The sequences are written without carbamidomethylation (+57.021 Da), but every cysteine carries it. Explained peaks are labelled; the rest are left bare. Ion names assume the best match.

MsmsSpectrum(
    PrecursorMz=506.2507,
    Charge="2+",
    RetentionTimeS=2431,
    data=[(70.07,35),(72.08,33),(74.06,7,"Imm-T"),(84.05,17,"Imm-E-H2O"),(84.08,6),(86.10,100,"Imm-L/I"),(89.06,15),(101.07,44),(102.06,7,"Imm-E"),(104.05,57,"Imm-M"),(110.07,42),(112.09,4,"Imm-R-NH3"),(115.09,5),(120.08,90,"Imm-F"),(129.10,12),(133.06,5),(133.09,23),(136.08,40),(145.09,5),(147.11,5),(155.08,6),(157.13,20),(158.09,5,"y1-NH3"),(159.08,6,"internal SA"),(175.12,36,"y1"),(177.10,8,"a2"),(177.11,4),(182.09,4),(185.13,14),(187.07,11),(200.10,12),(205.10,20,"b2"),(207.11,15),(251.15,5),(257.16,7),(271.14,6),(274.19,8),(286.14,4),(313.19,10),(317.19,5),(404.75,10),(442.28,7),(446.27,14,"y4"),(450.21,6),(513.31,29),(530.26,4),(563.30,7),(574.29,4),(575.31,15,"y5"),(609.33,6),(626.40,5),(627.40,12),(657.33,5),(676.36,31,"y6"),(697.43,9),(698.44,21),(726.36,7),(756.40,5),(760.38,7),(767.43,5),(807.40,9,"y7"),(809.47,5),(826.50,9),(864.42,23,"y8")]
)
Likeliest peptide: FGMTESALR 0.99
Modified residues: none; Theoretical neutral mass: 1010.4855 Da; Mass error: +1.3 ppm; Intensity explained: 44%; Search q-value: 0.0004; From protein: GTP cyclohydrolase II (MXAN_0122, Q1DG18); Species: Myxococcus xanthus
Probably mixed in: LAQALPLQR, charge 2, m/z 505.31; its peaks: 185.13 is b2, 313.19 is b3, 513.31 is y4, 626.40 is y5, 697.43 is y6

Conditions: Source species: Myxococcus xanthus DK 1622. The sample: strain: DK1622 derivative. Cleavage enzyme: trypsin. Instrument = Q Exactive.